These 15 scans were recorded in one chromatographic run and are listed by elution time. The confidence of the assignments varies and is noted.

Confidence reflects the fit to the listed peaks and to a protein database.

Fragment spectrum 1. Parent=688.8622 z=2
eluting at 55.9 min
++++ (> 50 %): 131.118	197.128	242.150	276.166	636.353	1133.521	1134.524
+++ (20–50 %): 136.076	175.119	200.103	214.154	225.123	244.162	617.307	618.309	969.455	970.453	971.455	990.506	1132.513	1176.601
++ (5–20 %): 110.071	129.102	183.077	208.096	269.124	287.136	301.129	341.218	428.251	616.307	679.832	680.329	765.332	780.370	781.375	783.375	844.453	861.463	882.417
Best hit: AQSVETC[+57.0215]QAIIR at M+1
ID confidence: 0.75
Ions assigned: y1 (175.119), y7 (861.463), y8 (990.506), y10 (1176.601), b2 (200.103), b3 (287.136), b2-NH3 (183.077), b3-H2O (269.124)

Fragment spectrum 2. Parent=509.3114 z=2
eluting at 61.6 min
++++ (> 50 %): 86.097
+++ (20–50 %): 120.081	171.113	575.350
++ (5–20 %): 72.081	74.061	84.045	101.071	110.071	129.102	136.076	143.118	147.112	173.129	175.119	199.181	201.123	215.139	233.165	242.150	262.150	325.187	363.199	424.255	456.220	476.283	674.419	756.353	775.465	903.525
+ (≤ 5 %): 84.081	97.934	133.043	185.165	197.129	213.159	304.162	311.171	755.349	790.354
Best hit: LGATVVITSR at M+1
ID confidence: 0.99
Ions assigned: y1 (175.119), y2 (262.150), y3 (363.199), y4 (476.283), y5 (575.350), y6 (674.419), y7 (775.465), y9 (903.525), b2 (171.113), b3 (242.150), b4-H2O (325.187), b5-H2O (424.255), a2 (143.118), internal TV-CO (173.129), internal VI-CO (185.165), internal IT-H2O (197.129), internal TV (201.123), internal VI (213.159), internal IT (215.139), Imm-V (72.081), Imm-T (74.061), Imm-L/I (86.097)

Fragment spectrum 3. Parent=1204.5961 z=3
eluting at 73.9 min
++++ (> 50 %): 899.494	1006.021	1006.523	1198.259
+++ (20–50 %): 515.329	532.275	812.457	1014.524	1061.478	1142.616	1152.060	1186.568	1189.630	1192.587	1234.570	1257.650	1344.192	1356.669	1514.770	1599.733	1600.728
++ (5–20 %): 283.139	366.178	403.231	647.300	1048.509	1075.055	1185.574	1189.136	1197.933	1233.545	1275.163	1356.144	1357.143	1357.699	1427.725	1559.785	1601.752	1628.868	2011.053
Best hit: GSQGYGFNLHGDKTHPGQTISAVDKDSPAEIGGLR at M+2
ID confidence: 0.90
Ions assigned: y5 (515.329), y8 (812.457), y9 (899.494), y10 (1014.524), y11 (1142.616), y12 (1257.650), y14 (1427.725), y15 (1514.770), y20 (2011.053), y20^2 (1006.021), y23^2 (1189.136), y25^2 (1275.163), b10 (1061.478), b12 (1233.545), b15 (1599.733), b20^2 (1048.509), b24^2 (1234.570), b26^2 (1356.144), p-H2O^3 (1197.933), p-NH3^3 (1198.259), internal PGQ (283.139), y20^2 13C (1006.523), y23^2 13C (1189.630), b15 13C (1600.728)

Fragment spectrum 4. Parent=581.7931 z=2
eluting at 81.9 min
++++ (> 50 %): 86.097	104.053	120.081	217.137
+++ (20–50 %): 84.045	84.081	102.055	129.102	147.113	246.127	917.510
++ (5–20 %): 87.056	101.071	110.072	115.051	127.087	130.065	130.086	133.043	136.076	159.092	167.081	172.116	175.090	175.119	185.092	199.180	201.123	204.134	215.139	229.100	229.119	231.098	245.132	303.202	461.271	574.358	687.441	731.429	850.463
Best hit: [+43.0058]-AMGEETVVGVK
ID confidence: 0.75
Ions assigned: y1 (147.113), y3 (303.202), y7 (731.429), b1 (115.051), y1-H2O (129.102), y1-NH3 (130.086), a1 (87.056), Imm-E-H2O (84.045), Imm-K-NH3 (84.081), Imm-E (102.055), Imm-M (104.053)

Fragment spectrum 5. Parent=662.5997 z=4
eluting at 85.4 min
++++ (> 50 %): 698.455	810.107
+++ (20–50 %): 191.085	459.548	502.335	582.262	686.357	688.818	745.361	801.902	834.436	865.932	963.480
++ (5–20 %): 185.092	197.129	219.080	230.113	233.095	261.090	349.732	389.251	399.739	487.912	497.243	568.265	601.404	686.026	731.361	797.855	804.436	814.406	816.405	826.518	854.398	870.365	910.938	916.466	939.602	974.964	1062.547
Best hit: SMPGNTNRDDVH[+57.0215]VNILEPVIITR
ID confidence: 0.25
Ions assigned: y3 (389.251), y4 (502.335), y5 (601.404), y6 (698.455), y6^2 (349.732), b2 (219.080), b14^2 (797.855), b15^2 (854.398), b16^2 (910.938), a2 (191.085)

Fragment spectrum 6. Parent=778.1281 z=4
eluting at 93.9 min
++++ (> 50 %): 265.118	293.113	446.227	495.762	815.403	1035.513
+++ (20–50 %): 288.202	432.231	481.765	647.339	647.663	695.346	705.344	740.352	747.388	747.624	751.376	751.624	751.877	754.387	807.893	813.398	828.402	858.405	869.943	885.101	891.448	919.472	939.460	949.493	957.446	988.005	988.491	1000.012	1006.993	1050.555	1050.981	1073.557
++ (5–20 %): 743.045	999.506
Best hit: YEYGIFKQEIDDKGNQVEHPDEWLR at M+1
ID confidence: 0.70
Ions assigned: y2 (288.202), y6 (815.403), y12^2 (740.352), y20^3 (828.402), y22^3 (885.101), y23^3 (939.460), b2 (293.113), a2 (265.118)

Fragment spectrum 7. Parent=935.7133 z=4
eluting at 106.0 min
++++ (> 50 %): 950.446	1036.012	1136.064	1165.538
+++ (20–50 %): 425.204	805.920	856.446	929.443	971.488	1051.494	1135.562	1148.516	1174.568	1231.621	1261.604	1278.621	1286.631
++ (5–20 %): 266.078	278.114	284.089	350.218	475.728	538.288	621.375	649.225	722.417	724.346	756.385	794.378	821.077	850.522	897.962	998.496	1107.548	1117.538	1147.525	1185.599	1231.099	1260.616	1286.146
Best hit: HLVTGLTKPEFC[+57.0215]QVTTEEYNILNTPEGEIYDK at M+1
ID confidence: 0.99
Ions assigned: y3 (425.204), y4 (538.288), y6 (724.346), y8 (950.446), y8^2 (475.728), y9 (1051.494), y10 (1165.538), y11 (1278.621), b3 (350.218), b6 (621.375), b7 (722.417), b8 (850.522), b13^2 (756.385), b14^2 (805.920), b15^2 (856.446), b17^2 (971.488), b18^2 (1036.012), b19^2 (1117.538), b20^2 (1174.568), b21^2 (1231.099), b21^3 (821.077), y10-H2O (1147.525), y10-NH3 (1148.516), y11-H2O (1260.616), y11-NH3 (1261.604), b16-H2O^2 (897.962), internal YN (278.114)

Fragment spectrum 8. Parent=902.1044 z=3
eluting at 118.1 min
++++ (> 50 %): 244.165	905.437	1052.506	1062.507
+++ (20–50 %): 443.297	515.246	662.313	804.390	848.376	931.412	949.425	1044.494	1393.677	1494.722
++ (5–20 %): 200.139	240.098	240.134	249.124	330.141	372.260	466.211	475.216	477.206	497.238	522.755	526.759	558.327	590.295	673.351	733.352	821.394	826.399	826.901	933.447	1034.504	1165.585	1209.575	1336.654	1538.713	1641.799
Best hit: [+43.0058]-SQKEFADTIFTGGNIFTMDDAKPK
ID confidence: 0.65
Alternatives: SQK[+43.0058]EFADTIFTGGNIFTMDDAKPK (0.25)
Ions assigned (top candidate): y2 (244.165), y3 (372.260), y4 (443.297), y5 (558.327), y6 (673.351), y7 (804.390), y8 (905.437), y9 (1052.506), y9^2 (526.759), y10 (1165.585), y12 (1336.654), y13 (1393.677), y14 (1494.722), y15 (1641.799), y15^2 (821.394), b15^2 (826.901), y9-H2O (1034.504), internal AK (200.139), internal FT (249.124), internal TGGN (330.141)

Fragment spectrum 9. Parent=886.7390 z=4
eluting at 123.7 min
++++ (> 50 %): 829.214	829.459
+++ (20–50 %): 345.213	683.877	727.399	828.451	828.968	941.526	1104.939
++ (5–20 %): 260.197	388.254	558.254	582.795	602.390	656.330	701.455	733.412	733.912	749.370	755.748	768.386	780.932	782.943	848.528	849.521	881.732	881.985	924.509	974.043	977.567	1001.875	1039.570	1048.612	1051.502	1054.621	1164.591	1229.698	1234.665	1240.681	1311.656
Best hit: EVPVLSTLFRSEVHVVSTPTKDAAEFVTIQLK at M+3
ID confidence: 0.90
Ions assigned: y2 (260.197), y3 (388.254), y5 (602.390), y6 (701.455), y7 (848.528), y8 (977.567), y9 (1048.612), y11 (1234.665), y14^2 (780.932), y17^2 (924.509), y18^2 (974.043), y27^3 (1001.875), y30^3 (1104.939), b11 (1229.698), b19^2 (1039.570), p-NH3^4 (881.732), p-NH3^4 13C (881.985)

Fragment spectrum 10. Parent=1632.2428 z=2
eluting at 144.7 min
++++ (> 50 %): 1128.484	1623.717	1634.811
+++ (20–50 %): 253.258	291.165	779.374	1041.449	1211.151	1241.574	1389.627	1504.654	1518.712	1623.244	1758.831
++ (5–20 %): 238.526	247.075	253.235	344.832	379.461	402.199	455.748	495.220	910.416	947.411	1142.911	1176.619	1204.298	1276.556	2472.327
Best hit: DMIASADKDASGNIDLQEFLSMMC[+57.0215]TVQSGK at M+1
ID confidence: 0.90
Ions assigned: y3 (291.165), y7 (779.374), y8 (910.416), y9 (1041.449), y10 (1128.484), y11 (1241.574), y15 (1758.831), b2 (247.075), b9 (947.411), b13 (1276.556), b14 (1389.627), b15 (1504.654), y4-NH3 (402.199), p-NH3^2 (1623.244)

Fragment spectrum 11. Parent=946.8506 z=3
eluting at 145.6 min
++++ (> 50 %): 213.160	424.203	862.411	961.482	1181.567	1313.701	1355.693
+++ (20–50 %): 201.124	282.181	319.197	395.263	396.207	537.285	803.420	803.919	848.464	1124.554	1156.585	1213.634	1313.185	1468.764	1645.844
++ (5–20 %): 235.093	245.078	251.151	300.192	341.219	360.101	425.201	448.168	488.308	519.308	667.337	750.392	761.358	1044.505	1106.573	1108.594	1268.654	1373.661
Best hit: VISILTSLVEHPSQDNQIIFDLIDK at M+1
ID confidence: 0.90
Ions assigned: y4 (488.308), y6 (750.392), y14 (1645.844), y20^2 (1156.585), y23^2 (1313.185), b2 (213.160), b3 (300.192), b3-H2O (282.181), b4-H2O (395.263)

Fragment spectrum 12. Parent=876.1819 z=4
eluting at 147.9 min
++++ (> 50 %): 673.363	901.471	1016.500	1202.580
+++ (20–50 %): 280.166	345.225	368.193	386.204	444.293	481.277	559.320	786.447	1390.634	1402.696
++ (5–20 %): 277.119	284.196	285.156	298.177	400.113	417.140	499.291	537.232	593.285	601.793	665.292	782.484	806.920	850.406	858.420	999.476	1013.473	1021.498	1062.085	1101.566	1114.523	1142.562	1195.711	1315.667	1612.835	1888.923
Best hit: GVQTIFETYGKPFYEQPISLWDDINDVGLR at M+1
ID confidence: 0.55
Alternatives: GVQTIFETYGKPFYEQ[+0.9840]PISLWDDINDVGLR (0.35)
Ions assigned (top candidate): y3 (345.225), y4 (444.293), y5 (559.320), y5^2 (280.166), y6 (673.363), y7 (786.447), y8 (901.471), y9 (1016.500), y10 (1202.580), y10^2 (601.793), y11 (1315.667), y12 (1402.696), y14 (1612.835), y14^2 (806.920), b3 (285.156), b4 (386.204), b5 (499.291), b16 (1888.923), y9-NH3 (999.476), y10-NH3^2 (593.285), b4-H2O (368.193), b5-H2O (481.277), b9-H2O (1021.498), internal FE (277.119), internal PIS (298.177), internal WDD (417.140), internal PFYE (537.232), internal PFYEQ (665.292)

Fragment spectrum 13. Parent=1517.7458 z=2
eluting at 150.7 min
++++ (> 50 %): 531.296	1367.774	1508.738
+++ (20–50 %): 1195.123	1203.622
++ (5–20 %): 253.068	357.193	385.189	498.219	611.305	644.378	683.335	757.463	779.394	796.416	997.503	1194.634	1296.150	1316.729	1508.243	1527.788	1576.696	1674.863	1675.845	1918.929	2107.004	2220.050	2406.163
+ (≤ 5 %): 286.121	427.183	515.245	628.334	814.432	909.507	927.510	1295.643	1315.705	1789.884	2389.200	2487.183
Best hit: QLSDAISVIGMEDFPDKWEDLLPGMVK at M+1
ID confidence: 0.99
Ions assigned: y5 (531.296), y6 (644.378), y7 (757.463), y11 (1315.705), y13 (1527.788), y14 (1674.863), y15 (1789.884), y16 (1918.929), y18 (2107.004), y19 (2220.050), y21 (2406.163), y23^2 (1295.643), b5 (515.245), b6 (628.334), b8 (814.432), b9 (927.510), b4-NH3 (427.183), b5-NH3 (498.219), b6-NH3 (611.305), b8-H2O (796.416), b9-H2O (909.507), p-H2O^2 (1508.243), p-NH3^2 (1508.738), internal PGM (286.121), internal PGMV (385.189), y23^2 13C (1296.150)

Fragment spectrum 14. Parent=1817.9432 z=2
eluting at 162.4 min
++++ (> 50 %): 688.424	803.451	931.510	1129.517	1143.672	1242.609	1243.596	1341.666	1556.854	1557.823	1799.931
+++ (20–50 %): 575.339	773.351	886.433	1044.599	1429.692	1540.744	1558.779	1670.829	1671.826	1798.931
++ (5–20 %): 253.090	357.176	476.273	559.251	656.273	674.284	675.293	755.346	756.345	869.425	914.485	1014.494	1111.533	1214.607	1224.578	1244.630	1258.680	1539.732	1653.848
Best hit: M[+15.9949]QFLGYHLNIAEVGARMEGLQDVIQDIVSEIK at M+2
ID confidence: 0.80
Alternatives: MQFLGYHLNIAEVGARM[+15.9949]EGLQDVIQDIVSEIK at M+2 (0.05)
Ions assigned (top candidate): y4 (476.273), y5 (575.339), y6 (688.424), y7 (803.451), y8 (931.510), y9 (1044.599), y10 (1143.672), y11 (1258.680), y14 (1556.854), b6 (756.345), y8-NH3 (914.485), y16-NH3 (1799.931), internal LQD (357.176)

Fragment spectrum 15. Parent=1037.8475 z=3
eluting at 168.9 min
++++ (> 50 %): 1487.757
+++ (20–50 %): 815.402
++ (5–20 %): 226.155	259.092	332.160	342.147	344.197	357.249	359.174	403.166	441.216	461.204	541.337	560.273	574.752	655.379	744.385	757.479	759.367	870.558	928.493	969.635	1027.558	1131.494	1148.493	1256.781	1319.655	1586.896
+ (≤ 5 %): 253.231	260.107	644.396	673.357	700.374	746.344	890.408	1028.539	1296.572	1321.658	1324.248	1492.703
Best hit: QMVVSDVMEEFLTIPAYEVLC[+57.0215]NPSPKL at M+2
ID confidence: 0.99
Ions assigned: y3 (357.249), y5 (541.337), y6 (655.379), y7 (815.402), y8 (928.493), y9 (1027.558), y11 (1319.655), y13 (1487.757), y13^2 (744.385), b2 (260.107), b3 (359.174), b7 (759.367), b8 (890.408), b10 (1148.493), b3-NH3 (342.147), b4-NH3 (441.216), internal PK (226.155), internal EE (259.092), internal PAY (332.160), internal PAYE (461.204), internal PAYEV (560.273), internal PAYEVL (673.357)

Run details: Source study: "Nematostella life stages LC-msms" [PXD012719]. Material from Nematostella vectensis was analysed. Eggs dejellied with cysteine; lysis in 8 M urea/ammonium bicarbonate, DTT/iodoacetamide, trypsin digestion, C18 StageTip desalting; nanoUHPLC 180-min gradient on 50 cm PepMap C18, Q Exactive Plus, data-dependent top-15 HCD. Digestion of the proteins employed trypsin. MS/MS fragmentation: HCD.